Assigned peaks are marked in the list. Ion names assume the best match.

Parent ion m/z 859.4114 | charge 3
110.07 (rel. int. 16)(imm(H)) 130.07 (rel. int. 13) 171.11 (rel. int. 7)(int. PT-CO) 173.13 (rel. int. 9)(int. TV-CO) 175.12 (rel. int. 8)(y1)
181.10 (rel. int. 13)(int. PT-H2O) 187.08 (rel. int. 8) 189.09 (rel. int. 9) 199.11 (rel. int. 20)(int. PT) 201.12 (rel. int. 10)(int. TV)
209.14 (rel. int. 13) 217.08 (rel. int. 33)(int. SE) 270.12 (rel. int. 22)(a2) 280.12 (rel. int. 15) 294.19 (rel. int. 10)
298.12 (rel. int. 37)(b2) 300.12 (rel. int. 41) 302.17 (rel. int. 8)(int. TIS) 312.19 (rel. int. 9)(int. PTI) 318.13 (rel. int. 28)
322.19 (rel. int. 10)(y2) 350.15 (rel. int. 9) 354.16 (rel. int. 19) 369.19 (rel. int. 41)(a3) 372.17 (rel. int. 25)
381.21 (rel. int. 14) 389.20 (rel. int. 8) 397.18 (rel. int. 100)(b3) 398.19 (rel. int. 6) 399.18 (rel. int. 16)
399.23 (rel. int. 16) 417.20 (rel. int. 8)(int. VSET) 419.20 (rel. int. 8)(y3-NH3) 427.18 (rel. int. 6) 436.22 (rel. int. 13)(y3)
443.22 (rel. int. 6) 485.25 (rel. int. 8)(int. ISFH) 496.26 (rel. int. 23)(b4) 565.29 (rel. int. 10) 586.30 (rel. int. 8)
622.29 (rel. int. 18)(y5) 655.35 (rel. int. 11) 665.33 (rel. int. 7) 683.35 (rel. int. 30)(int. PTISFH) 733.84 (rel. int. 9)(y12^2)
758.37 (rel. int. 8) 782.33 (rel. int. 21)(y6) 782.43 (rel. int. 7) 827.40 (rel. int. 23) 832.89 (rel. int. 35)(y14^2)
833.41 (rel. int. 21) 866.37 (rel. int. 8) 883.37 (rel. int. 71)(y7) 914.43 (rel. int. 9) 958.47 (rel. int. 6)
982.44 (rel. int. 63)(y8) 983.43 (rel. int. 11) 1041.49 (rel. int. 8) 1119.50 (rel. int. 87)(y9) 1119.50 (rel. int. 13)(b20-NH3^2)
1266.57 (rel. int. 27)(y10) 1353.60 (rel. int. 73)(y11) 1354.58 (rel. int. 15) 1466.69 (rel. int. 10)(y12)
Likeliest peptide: [-17.0265]-QWVVSETVPTISFHVTC[+57.0215]GENFR [99%]
Monoisotopic mass: 2575.2166 Da; Share of listed intensity explained: 67%; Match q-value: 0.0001; Source protein: TRPM8 channel-associated factor 3 (LOC100358868, G1SF28); Organism: Oryctolagus cuniculus; Precursor neutral mass: 2575.212 Da; Order not shown by the fragments: Q1-W2, S5-V8, P9-T10, G18-E19

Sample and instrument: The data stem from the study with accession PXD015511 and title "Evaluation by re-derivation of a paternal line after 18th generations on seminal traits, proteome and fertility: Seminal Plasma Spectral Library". Origin (species): Oryctolagus cuniculus. Pooled seminal plasma was resolved by 1D SDS-PAGE into 5 slices, in-gel trypsin digested, and analysed by nano-LC (C18, 30 min gradient) on a TripleTOF 5600 in data-dependent acquisition for a spectral library. Conditions of this sample: strain: paternal line R; material: seminal plasma; extract: 1D SDS-PAGE gel slices, in-gel trypsin digest. Proteins were proteolysed with trypsin. The instrument used was TripleTOF 5600.